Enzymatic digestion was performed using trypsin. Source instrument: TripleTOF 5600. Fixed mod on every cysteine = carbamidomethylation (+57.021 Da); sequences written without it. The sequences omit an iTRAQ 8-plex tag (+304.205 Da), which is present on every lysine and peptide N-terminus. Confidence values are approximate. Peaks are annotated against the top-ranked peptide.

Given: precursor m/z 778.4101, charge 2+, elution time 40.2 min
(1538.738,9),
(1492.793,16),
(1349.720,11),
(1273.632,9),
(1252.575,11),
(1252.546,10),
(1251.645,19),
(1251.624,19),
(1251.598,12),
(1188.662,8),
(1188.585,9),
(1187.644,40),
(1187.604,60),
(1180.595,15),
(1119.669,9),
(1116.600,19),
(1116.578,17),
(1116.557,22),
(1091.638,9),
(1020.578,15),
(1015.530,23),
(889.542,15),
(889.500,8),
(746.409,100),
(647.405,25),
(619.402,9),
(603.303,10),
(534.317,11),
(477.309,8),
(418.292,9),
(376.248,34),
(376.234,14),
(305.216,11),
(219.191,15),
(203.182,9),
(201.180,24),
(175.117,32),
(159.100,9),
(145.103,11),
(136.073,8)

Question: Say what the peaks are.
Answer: 175.117 -> y1 +R, 376.248 -> b1 +A, 534.317 -> b3 +TG, 647.405 -> b4 +I, 889.542 -> b6 +IE, 1020.578 -> b7 +M, 1015.530 -> y9-CH4SO, 1116.578 -> y10-CH4SO, 746.409 -> p-CH4SO++

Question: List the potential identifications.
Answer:
1. ATGIIEMVM[+15.9949]DR	fairly confident
2. ATGIIEM[+15.9949]VMDR	doubtful

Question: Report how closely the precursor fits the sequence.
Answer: The m/z calculates to 778.4099, so the error is +0.3 ppm.